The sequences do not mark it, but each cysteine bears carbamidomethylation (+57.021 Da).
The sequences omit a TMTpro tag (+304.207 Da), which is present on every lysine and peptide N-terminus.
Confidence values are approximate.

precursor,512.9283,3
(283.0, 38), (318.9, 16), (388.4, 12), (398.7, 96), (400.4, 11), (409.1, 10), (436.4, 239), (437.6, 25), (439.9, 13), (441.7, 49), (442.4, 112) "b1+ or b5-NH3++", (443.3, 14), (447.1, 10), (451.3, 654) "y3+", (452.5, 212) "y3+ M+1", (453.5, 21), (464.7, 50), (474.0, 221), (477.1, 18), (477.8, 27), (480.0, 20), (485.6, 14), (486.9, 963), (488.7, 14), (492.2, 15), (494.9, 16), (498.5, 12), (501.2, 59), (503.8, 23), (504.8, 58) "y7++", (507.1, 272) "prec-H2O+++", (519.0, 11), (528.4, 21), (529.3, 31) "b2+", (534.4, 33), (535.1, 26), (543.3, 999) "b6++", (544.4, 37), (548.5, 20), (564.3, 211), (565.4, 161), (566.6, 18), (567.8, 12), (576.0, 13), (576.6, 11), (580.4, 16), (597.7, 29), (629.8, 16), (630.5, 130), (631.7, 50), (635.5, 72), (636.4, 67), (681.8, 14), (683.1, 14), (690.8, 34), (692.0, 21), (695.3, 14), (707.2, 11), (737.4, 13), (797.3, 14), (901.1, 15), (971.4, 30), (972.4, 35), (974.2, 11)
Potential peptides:
  HSPNCWYLR [moderate, 80%]

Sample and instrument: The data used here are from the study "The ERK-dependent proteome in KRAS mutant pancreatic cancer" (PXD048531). Sampled organism(s): Homo sapiens. Sample conditions: material: cultured cells; health: pancreatic ductal adenocarcinoma (KRAS mutant); extract: total peptides (global proteome); multiplexed conditions: SCH772984 1 uM vs vehicle (DMSO), 1 h and 24 h; fraction: 8. The digest was prepared with trypsin. Tandem mass spectra were obtained on Orbitrap Fusion Lumos by means of CID fragmentation. Fragment m/z values are accurate only to about 0.5.